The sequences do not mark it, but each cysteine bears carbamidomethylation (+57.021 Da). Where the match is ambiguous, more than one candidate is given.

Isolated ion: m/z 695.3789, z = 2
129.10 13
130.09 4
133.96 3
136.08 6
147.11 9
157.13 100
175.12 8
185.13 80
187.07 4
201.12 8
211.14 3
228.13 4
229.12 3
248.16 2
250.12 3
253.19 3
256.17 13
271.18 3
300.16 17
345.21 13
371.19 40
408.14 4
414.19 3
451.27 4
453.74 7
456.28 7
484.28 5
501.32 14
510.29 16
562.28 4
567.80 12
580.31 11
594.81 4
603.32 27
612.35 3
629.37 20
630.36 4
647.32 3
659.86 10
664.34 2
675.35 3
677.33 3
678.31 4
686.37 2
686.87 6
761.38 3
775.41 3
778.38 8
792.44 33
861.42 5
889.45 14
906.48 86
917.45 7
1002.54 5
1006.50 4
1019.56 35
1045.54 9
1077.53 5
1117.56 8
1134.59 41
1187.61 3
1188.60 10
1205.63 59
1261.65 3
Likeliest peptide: ALADINYQRPTK
P(correct): 99%
Alternative assignments: none found
Monoisotopic mass: 1388.7412 Da | Precursor mass error: +1.5 ppm | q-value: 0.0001 | Observed mass: 1388.743 Da | Order not fixed by the main ion series: none
Peak assignments: 129.10 -> y1-H2O, 130.09 -> y1-NH3, 136.08 -> Imm-Y, 147.11 -> y1, 157.13 -> a2, 185.13 -> b2, 187.07 -> internal AD, 201.12 -> internal DI-CO, 228.13 -> internal IN, 229.12 -> internal DI, 248.16 -> y2, 256.17 -> b3, 300.16 -> internal LAD, 345.21 -> y3, 371.19 -> b4, 414.19 -> internal ADIN, 453.74 -> y7^2, 456.28 -> a5, 484.28 -> b5, 501.32 -> y4, 510.29 -> y8^2, 562.28 -> internal NYQR, 567.80 -> y9^2, 580.31 -> b6-H2O, 594.81 -> y10-NH3^2, 603.32 -> y10^2, 612.35 -> y5-NH3, 629.37 -> y5, 659.86 -> y11^2, 686.37 -> precursor-H2O^2, 686.87 -> precursor-NH3^2, 761.38 -> b7, 775.41 -> y6-NH3, 792.44 -> y6, 906.48 -> y7, 1002.54 -> y8-NH3, 1019.56 -> y8, 1045.54 -> b9, 1117.56 -> y9-NH3, 1134.59 -> y9, 1187.61 -> y10-H2O, 1188.60 -> y10-NH3, 1205.63 -> y10

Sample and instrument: Experimental condition: organism: Metallosphaera javensis; material: whole cells; treatment: none (host monoculture). Proteins were cut into peptides with trypsin. How were the spectra acquired? On Orbitrap Exploris 480, using HCD.